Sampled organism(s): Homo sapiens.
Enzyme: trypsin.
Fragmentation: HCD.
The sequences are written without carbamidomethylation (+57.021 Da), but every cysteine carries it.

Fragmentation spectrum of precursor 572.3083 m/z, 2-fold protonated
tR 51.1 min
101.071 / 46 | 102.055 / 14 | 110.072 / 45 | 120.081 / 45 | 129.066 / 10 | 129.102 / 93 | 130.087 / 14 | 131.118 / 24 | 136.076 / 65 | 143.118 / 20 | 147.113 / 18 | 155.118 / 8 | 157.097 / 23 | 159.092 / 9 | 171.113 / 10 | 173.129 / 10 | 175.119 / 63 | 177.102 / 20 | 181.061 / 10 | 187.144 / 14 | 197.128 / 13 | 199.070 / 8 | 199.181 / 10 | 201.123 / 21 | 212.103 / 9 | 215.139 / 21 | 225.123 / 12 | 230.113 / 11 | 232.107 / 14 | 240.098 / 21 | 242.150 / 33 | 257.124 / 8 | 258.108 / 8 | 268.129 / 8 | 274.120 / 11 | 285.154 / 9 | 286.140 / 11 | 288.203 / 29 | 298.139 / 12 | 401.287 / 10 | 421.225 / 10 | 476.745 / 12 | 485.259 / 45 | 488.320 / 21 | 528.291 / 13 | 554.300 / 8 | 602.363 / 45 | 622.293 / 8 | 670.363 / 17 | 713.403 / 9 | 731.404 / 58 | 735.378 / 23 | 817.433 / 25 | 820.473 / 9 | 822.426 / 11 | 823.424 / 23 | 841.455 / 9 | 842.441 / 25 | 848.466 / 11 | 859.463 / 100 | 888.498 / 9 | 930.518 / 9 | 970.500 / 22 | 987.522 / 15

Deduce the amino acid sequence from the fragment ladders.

The precursor is at m/z 572.3083, its charge is 2+, and its neutral mass is 1142.602 Da.

With water plus a proton (19.018) as the starting point, the y ladder from the C-terminus reads:
y1 175.119: +156.101 = R
y2 288.203: +113.084 = L/I
y3 401.287: +113.084 = L/I
y4 488.320: +87.033 = S
y5 602.363: +114.043 = N
y6 731.404: +129.041 = E
y7 859.463: +128.059 = Q
y8 987.522: +128.059 = Q
Delta mass, final y ion to intact peptide (MH+): 156.09 = possibly R, or G + V (order not shown)

The b ladder begins at 1.007 (a proton) and is read from the N-terminus:
b ion 157.097: +156.090 = possibly R, or G + V (order not shown)
b ion 285.154: +128.057 = Q

These steps get as far as <gap 156.090>QQENSLLR, leaving the gaps open. Leu and Ile weigh the same, so both are written L.

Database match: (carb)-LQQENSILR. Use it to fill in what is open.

(carb)-L accounts for the 156.090 gap (calc. 156.090).
Whole peptide: calculated 1142.604 Da, measured 1142.602.

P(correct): 0.99
Peak identities: y(1) 175.119 | y(2) 288.203 | y(3) 401.287 | y(4) 488.320 | y(5) 602.363 | y(6) 731.404 | y(7) 859.463 | y(8) 987.522 | b(1) 157.097 | b(2) 285.154 | y(7)-H2O 841.455 | y(7)-NH3 842.441 | y(8)-NH3 970.500 | y(8)-H2O 2+ 485.259 | b(2)-NH3 268.129 | a(1) 129.102 | internal-SI-CO 173.129 | internal-SI 201.123 | internal-QE-CO 230.113 | internal-QE-H2O 240.098 | internal-QQ 257.124 | internal-QE 258.108 | imm Q 101.071 | imm E 102.055